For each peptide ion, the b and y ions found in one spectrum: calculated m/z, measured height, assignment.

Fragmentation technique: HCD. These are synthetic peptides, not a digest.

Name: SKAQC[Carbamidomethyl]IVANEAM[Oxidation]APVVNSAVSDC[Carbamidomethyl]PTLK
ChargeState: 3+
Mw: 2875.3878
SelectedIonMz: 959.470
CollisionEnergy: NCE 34
masses: [147.113,216.134,260.197,287.171,361.245,415.230,458.297,551.271,575.261,586.790,618.328,688.345,695.826,733.355,743.882,787.413,820.387,858.450,919.455,972.493,990.492,1077.525,1101.536,1172.573,1191.567,1290.636,1319.608,1389.704,1390.645,1486.757]
heights: [19,15,16,7,6,12,88,28,13,9,84,34,8,32,10,41,100,33,67,15,49,51,17,20,68,36,13,9,30,48]
label: ["y1+","b2+","y2+","b3+","y3+","b4+","y4+","b10++","b5+","b11++","y5+","b6+","b13++","y6+","y14++","b7+","y7+","b8+","y8+","b9+","y9+","y10+","b10+","b11+","y11+","y12+","b12+","y13+","b13+","y14+"]

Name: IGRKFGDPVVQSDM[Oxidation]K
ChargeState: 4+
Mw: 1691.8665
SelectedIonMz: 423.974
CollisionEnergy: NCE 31
masses: [147.113,171.113,248.607,258.813,291.164,294.148,301.692,312.637,327.214,330.203,357.210,362.171,387.716,409.175,436.243,455.309,485.777,496.207,535.311,599.341,602.377,624.266,659.399,723.334,774.426,871.478,970.547]
heights: [10,2,2,2,1,29,1,1,2,1,1,1,38,7,46,1,100,36,18,1,1,13,2,4,22,2,2]
label: ["y1+","b2+","y4++","b7+++","b8+++","y2+","b5++","y5++","b3+","b6++","b10+++","y6++","b7++","y3+","b8++","b4+","b9++","y4+","b10++","b11++","b5+","y5+","b6+","y6+","b7+","b8+","b9+"]

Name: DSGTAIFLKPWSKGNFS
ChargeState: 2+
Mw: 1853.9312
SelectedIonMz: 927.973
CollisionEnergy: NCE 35
masses: [106.050,203.066,253.118,260.088,361.135,432.173,525.772,545.257,552.278,639.310,655.848,692.325,798.433,801.917,805.409,825.389,922.442,1050.537,1163.621,1310.689]
heights: [8,18,39,9,40,100,6,51,35,42,5,24,10,4,10,11,95,34,16,18]
label: ["y1+","b2+","y2+","b3+","b4+","b5+","y9++","b6+","y5+","y6+","y11++","b7+","y14++","b15++","b8+","y7+","y8+","y9+","y10+","y11+"]

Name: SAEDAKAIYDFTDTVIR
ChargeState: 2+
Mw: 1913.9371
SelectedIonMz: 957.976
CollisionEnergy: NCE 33
masses: [159.076,175.119,288.119,288.203,387.271,403.146,474.183,488.319,602.278,603.346,621.822,673.315,704.394,721.388,756.906,786.399,814.420,851.462,878.941,914.460,949.463,966.489,1064.490,1129.552,1242.636,1313.674,1427.633,1441.769,1512.806]
heights: [24,23,15,6,3,39,45,47,11,5,1,62,12,16,10,25,2,45,3,1,17,42,4,100,71,99,3,17,4]
label: ["b2+","y1+","b3+","y2+","y3+","b4+","b5+","y4+","b6+","y5+","y10++","b7+","y6+","y12++","y13++","b8+","y14++","y7+","y15++","y16++","b9+","y8+","b10+","y9+","y10+","y11+","b13+","y12+","y13+"]

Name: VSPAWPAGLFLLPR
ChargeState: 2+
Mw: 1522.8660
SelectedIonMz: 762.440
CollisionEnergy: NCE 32
masses: [175.119,187.108,272.172,284.160,385.256,492.305,498.340,541.277,585.345,645.408,815.514,886.551,983.604,1169.683,1240.720,1337.773]
heights: [10,3,7,3,2,3,2,9,6,3,4,6,100,13,4,2]
label: ["y1+","b2+","y2+","b3+","y3+","y9++","y4+","b5+","y10++","y5+","y7+","y8+","y9+","y10+","y11+","y12+"]

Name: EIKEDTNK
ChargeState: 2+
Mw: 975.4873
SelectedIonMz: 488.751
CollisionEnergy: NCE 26
masses: [147.113,261.156,362.203,367.688,424.230,734.368]
heights: [65,21,25,68,100,83]
label: ["y1+","y2+","y3+","y6++","y7++","y6+"]

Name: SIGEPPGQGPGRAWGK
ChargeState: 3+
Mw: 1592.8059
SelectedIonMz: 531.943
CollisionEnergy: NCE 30
masses: [147.113,201.123,204.134,258.145,387.187,414.727,461.251,484.240,507.267,555.794,604.320,668.841,697.352,724.357,771.426,828.448,1013.528,1110.580]
heights: [5,14,2,6,4,1,1,1,2,10,100,1,19,1,2,2,1,3]
label: ["y1+","b2+","y2+","b3+","b4+","y8++","y4+","b5+","y10++","y11++","y12++","y13++","y14++","b15++","y7+","y8+","y10+","y11+"]

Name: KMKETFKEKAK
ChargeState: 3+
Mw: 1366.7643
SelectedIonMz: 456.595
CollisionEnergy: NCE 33
masses: [147.113,218.150,260.143,475.287,554.822,611.337,620.342,750.451,980.541]
heights: [90,44,38,63,55,37,100,39,80]
label: ["y1+","y2+","b2+","y4+","y9++","b10++","y10++","y6+","y8+"]

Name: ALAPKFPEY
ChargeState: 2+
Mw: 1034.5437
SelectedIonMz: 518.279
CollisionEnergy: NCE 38
masses: [182.081,185.128,256.166,311.124,353.218,390.700,408.177,481.313,555.245,628.382,683.340,725.434,780.393,851.430,854.477]
heights: [37,100,8,5,1,18,70,1,31,5,8,1,16,5,1]
label: ["y1+","b2+","b3+","y2+","b4+","y6++","y3+","b5+","y4+","b6+","y5+","b7+","y6+","y7+","b8+"]

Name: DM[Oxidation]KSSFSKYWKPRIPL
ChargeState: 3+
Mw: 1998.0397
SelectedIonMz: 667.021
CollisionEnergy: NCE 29
masses: [132.102,229.155,263.070,455.287,536.819,595.393,644.382,702.834,723.488,761.432,804.948,868.996,909.567,1072.630]
heights: [38,27,19,8,19,100,16,13,34,38,74,63,36,17]
label: ["y1+","y2+","b2+","y7++","y8++","y5+","y10++","b11++","y6+","y12++","y13++","y14++","y7+","y8+"]

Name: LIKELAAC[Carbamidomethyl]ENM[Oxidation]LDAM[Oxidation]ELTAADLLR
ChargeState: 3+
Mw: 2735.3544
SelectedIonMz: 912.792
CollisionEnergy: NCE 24
masses: [175.119,227.175,288.203,355.270,380.222,401.287,484.313,516.314,571.797,574.803,587.351,597.397,610.321,645.315,658.388,667.835,668.434,701.857,724.377,739.471,759.436,794.889,797.894,854.916,868.407,872.520,899.502,919.437,932.928,989.470,999.452,1001.563,1028.544,1034.971,1039.994,1070.490,1142.587,1148.598,1168.545,1191.553,1219.635,1255.600,1289.623,1334.662,1402.707,1447.746,1517.734,1588.771,1708.824]
heights: [13,5,8,3,1,14,11,21,3,11,35,20,8,18,50,1,27,5,6,26,100,9,4,7,9,49,10,6,20,9,10,43,7,7,4,4,5,23,2,1,18,5,6,24,5,7,7,4,1]
label: ["y1+","b2+","y2+","b3+","y7++","y3+","b4+","y4+","b10++","y10++","y5+","b5+","y11++","b11++","y6+","y12++","b6+","b12++","y13++","b7+","y7+","b14++","y14++","y15++","b15++","y8+","b8+","y16++","b16++","b17++","y17++","y9+","b9+","y18++","b18++","y19++","b10+","y10+","b21++","y21++","y11+","y22++","b11+","y12+","b12+","y13+","b13+","b14+","y15+"]